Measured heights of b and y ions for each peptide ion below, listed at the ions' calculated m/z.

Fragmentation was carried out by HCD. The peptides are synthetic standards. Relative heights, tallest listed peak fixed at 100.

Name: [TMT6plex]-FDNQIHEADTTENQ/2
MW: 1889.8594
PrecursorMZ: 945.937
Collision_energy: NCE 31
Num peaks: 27
147.0764 7 y(1)
261.1194 22 y(2)
377.2386 12 b(1)
390.1619 3 y(3)
491.2096 4 y(4)
492.2656 71 b(2)
557.2800 82 b(7)²⁺
592.2573 2 y(5)
592.7985 47 b(8)²⁺
606.3085 10 b(3)
650.3120 100 b(9)²⁺
700.8358 27 b(10)²⁺
734.3671 55 b(4)
751.3597 13 b(11)²⁺
778.3214 3 y(7)
815.8810 28 b(12)²⁺
847.4511 84 b(5)
872.9024 33 b(13)²⁺
907.3640 2 y(8)
984.5101 35 b(6)
1044.4229 10 y(9)
1113.5526 24 b(7)
1184.5897 9 b(8)
1299.6167 12 b(9)
1399.6084 4 y(12)
1400.6644 3 b(10)
1630.7546 1 b(12)

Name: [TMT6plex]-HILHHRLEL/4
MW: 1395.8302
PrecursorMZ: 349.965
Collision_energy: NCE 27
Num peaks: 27
132.1019 20 y(1)
184.1182 36 b(1)²⁺
240.6602 6 b(2)²⁺
244.1569 10 b(4)³⁺
261.1445 2 y(2)
289.8432 2 b(5)³⁺
297.2023 4 b(3)²⁺
334.1979 39 y(5)²⁺
341.8769 58 b(6)³⁺
344.2101 3 y(8)³⁺
365.7317 12 b(4)²⁺
367.2291 100 b(1)
374.2286 2 y(3)
379.5716 12 b(7)³⁺
402.7274 43 y(6)²⁺
422.5858 81 b(8)³⁺
434.2612 4 b(5)²⁺
459.2694 26 y(7)²⁺
480.3132 56 b(2)
512.3117 10 b(6)²⁺
515.8115 11 y(8)²⁺
530.3297 19 y(4)
593.3973 49 b(3)
667.3886 33 y(5)
730.4562 4 b(4)
804.4475 6 y(6)
917.5316 1 y(7)

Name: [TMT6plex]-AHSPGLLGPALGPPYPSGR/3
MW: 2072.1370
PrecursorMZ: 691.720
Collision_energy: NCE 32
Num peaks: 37
175.1190 6 y(1)
263.1528 2 b(3)²⁺
301.2073 4 b(1)
319.1725 1 y(3)
338.6743 3 y(6)²⁺
340.1899 45 b(5)²⁺
387.2007 42 y(7)²⁺
396.7319 54 b(6)²⁺
415.7114 2 y(8)²⁺
416.2252 17 y(4)
438.2662 13 b(2)
453.2740 29 b(7)²⁺
481.7847 53 b(8)²⁺
525.2983 30 b(3)
530.3110 19 b(9)²⁺
556.2984 9 y(11)²⁺
565.8296 52 b(10)²⁺
579.2885 4 y(5)
584.8091 3 y(12)²⁺
622.3716 6 b(11)²⁺
650.8824 7 b(12)²⁺
676.3413 25 y(6)
679.3725 13 b(5)
773.3940 69 y(7)
774.9303 1 y(16)²⁺
792.4565 31 b(6)
830.4155 100 y(8)
905.5406 27 b(7)
943.4996 26 y(9)
962.5621 30 b(8)
1014.5367 9 y(10)
1111.5895 24 y(11)
1130.6520 4 b(10)
1168.6110 27 y(12)
1243.7361 3 b(11)
1281.6949 4 y(13)
1300.7574 6 b(12)

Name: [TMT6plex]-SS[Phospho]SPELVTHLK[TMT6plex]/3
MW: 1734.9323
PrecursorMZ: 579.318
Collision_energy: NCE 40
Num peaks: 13
313.7130 24 y(3)²⁺
317.2022 9 b(1)
364.2368 12 y(4)²⁺
376.2757 100 y(1)
484.2006 3 b(2)
489.3598 75 y(2)
571.2326 9 b(3)
626.4187 24 y(3)
727.4664 20 y(4)
797.3280 27 b(5)
826.5348 4 y(5)
910.4120 11 b(6)
1009.4805 2 b(7)

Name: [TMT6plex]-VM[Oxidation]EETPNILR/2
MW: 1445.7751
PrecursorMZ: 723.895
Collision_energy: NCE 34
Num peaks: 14
175.1190 100 y(1)
288.2030 7 y(2)
329.2386 75 b(1)
605.3166 6 b(3)
612.3828 32 y(5)
713.4304 44 y(6)
734.3592 18 b(4)
835.4069 48 b(5)
842.4730 32 y(7)
971.5156 23 y(8)
1046.5026 29 b(7)
1118.5510 10 y(9)
1159.5867 16 b(8)
1272.6707 8 b(9)

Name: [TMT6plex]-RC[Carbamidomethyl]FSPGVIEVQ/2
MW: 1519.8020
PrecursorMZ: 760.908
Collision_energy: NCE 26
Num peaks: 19
147.0764 18 y(1)
246.1448 14 y(2)
375.1874 2 y(3)
386.2713 1 b(1)
467.7419 2 b(6)²⁺
488.2715 3 y(4)
517.2762 13 b(7)²⁺
573.8182 18 b(8)²⁺
638.3395 100 b(9)²⁺
687.8737 62 b(10)²⁺
693.3704 3 b(3)
741.4141 7 y(7)
780.4024 9 b(4)
828.4462 1 y(8)
934.4766 2 b(6)
1033.5450 12 b(7)
1146.6292 10 b(8)
1275.6718 18 b(9)
1374.7401 8 b(10)

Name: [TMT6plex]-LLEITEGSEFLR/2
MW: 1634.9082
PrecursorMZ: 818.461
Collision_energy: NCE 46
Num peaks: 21
175.1190 91 y(1)
288.2030 11 y(2)
343.2543 87 b(1)
435.2714 25 y(3)
456.3383 45 b(2)
564.3140 5 y(4)
585.3809 100 b(3)
651.3461 3 y(5)
698.4650 34 b(4)
708.3675 25 y(6)
799.5127 13 b(5)
837.4101 6 y(7)
928.5552 7 b(6)
938.4578 6 y(8)
985.5767 8 b(7)
1051.5419 8 y(9)
1072.6088 5 b(8)
1180.5845 4 y(10)
1201.6514 2 b(9)
1293.6685 4 y(11)
1461.8038 2 b(11)